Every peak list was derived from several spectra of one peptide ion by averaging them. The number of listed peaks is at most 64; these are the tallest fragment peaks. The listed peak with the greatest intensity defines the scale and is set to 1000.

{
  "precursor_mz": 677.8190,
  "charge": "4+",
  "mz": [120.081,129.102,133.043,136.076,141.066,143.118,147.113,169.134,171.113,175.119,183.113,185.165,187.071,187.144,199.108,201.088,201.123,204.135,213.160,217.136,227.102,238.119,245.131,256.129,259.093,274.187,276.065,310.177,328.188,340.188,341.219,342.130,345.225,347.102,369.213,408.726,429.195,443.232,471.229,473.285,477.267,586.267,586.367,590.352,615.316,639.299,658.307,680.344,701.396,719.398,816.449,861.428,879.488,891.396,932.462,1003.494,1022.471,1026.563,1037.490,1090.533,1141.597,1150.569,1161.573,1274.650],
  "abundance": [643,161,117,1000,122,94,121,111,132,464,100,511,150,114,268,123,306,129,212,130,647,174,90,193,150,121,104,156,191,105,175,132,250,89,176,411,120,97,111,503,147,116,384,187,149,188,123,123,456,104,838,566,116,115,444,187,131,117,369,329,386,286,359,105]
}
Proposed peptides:
1. EVVEEAYAADPEMIASAAC[Carbamidomethyl]DIQAVR	confident, 99%
PTMs: carbamidomethylation on C19; Elemental formula: C114H182N30O42S2; Calculated mass: 2707.2469 Da; Bonds covered: 15 of 24; Taxon: Escherichia coli; Residues the ladder does not order: E1-V3, A6-A8, A9-M13
Peaks accounted for: [(133.043, "imm. C(cam)"), (136.076, "imm. Y"), (143.118, "internal-AV-CO"), (171.113, "internal-AV"), (175.119, "y1"), (187.071, "internal-AD"), (199.108, "internal-PE-CO"), (201.088, "internal-EA"), (201.123, "a2"), (217.136, "internal-MI-CO"), (227.102, "internal-PE"), (245.131, "internal-MI"), (259.093, "internal-EE"), (274.187, "y2"), (276.065, "internal-C[Carbamidomethyl]D"), (310.177, "b3-H2O"), (328.188, "b3"), (342.130, "internal-DPE"), (345.225, "y3"), (347.102, "internal-AC[Carbamidomethyl]D"), (429.195, "internal-VEEA"), (471.229, "internal-PEMI"), (473.285, "y4"), (586.267, "b5"), (586.367, "y5"), (639.299, "b6-H2O"), (701.396, "y6"), (861.428, "y7"), (891.396, "b8"), (932.462, "y8"), (1003.494, "y9"), (1090.533, "y10"), (1161.573, "y11"), (1274.650, "y12")]

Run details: Sample from Escherichia coli. Fragment ions were generated by HCD.